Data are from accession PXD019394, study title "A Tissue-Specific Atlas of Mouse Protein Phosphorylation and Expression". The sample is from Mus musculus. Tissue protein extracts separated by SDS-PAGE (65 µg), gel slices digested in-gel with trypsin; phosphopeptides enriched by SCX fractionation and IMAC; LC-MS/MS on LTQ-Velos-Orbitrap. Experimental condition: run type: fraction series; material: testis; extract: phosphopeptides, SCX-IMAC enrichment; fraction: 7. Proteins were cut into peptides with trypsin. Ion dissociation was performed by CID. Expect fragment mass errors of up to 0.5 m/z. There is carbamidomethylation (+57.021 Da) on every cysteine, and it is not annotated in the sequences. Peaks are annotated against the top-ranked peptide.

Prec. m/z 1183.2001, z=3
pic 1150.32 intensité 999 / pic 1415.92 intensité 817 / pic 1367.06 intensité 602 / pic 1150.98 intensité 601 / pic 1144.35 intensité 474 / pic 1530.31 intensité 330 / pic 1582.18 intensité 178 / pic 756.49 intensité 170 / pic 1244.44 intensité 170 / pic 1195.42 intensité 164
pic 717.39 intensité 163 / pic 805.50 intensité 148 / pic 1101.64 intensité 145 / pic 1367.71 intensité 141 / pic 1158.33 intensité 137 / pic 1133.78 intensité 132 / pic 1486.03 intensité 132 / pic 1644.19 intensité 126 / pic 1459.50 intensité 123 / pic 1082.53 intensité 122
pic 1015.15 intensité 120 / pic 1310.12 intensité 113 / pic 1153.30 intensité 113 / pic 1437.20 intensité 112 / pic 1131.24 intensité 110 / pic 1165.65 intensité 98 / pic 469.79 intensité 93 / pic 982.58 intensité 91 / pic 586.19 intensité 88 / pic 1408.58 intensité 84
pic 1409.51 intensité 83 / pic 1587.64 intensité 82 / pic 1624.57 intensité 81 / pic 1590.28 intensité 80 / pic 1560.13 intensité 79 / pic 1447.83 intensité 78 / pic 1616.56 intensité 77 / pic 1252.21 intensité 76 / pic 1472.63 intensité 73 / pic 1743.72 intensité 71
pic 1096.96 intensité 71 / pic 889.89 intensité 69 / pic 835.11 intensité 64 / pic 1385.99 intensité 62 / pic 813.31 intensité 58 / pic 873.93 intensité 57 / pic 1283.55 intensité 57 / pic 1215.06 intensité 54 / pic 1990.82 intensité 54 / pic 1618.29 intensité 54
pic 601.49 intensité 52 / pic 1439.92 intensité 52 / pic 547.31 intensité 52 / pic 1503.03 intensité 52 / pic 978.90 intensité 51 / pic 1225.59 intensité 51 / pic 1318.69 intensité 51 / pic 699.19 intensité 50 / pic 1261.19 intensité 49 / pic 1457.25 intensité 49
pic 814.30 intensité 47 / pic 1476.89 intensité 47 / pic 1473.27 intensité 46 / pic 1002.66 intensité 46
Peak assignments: 601.49 y5, 805.50 y13^2, 1131.24 y19^2, 1310.12 y22^2, 873.93 y22^3, 1367.71 y23^2, 1415.92 y24^2, 1472.63 y25^2, 1530.31 y26^2, 1587.64 y27^2, 1644.19 y28^2, 717.39 b6, 1582.18 b27^2, 756.49 y13-98^2, 1244.44 y21-18^2, 1261.19 y22-98^2, 1318.69 y23-98^2, 586.19 b5-18, 1158.33 b20-18^2, 982.58 y17-98^2 or y25^3, 1082.53 y9-17 or y19-98^2, 1150.32 prec-98^3
Candidates:
#1 LFIDDLPDLEDAEGT[+79.9663]DVS[+79.9663]VEDQIKETDIPR (fairly confident)
#2 LFIDDLPDLEDAEGT[+79.9663]DVSVEDQIKET[+79.9663]DIPR (doubtful)
The site of the modification is ambiguous.
Modified residues: phosphorylation on T15 and phosphorylation on S18 | Monoisotopic mass: 3546.5580 Da | Precursor mass error: +5.8 ppm | Explained intensity: 48% | Bond coverage: 11 of 29 | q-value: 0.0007 | Protein match: Dynein axonemal assembly factor 1 (Dnaaf1, Q9D2H9) | Protein positions: 448-477 | Organism: Mus musculus | Precursor neutral mass: 3546.578 Da